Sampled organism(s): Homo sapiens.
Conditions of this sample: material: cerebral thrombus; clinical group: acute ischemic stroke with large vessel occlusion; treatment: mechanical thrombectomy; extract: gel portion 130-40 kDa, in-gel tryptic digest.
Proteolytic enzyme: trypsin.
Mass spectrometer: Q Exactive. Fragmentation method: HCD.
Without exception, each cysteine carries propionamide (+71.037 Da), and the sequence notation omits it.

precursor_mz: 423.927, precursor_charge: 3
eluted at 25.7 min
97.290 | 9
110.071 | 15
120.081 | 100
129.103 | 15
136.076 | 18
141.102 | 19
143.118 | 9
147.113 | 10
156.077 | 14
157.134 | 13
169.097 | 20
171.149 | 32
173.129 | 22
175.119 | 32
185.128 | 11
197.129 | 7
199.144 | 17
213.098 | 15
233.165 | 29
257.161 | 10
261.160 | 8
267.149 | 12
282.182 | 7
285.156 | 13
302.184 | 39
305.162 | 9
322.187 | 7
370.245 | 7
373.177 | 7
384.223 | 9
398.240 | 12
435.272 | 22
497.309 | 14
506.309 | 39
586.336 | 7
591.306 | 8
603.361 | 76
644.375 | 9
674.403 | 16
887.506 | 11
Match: VVLAGGVAPALFR
Match probability: 99%
Could also be: none
Mods: none
Theoretical neutral mass: 1268.7605 Da
Bonds covered: 9 of 12
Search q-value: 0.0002
Protein: Fermitin family homolog 3 (FERMT3, Q86UX7)
Protein's organism: Homo sapiens
Neutral mass: 1268.759 Da
Residues the ladder does not order: L3-A4
Fragment annotation: 120.08 -> immonium F, 141.10 -> internal AP-CO, 157.13 -> internal LA-CO, 169.10 -> internal AP, 171.15 -> a2, 175.12 -> y1, 185.13 -> internal LA, 199.14 -> b2, 233.17 -> internal LF-CO, 261.16 -> internal LF, 282.18 -> internal PAL, 285.16 -> internal AGGV, 302.18 -> y5²⁺, 305.16 -> y2-NH3, 322.19 -> y2, 435.27 -> y3, 497.31 -> b6, 506.31 -> y4, 586.34 -> y5-NH3, 603.36 -> y5, 674.40 -> y6, 887.51 -> y9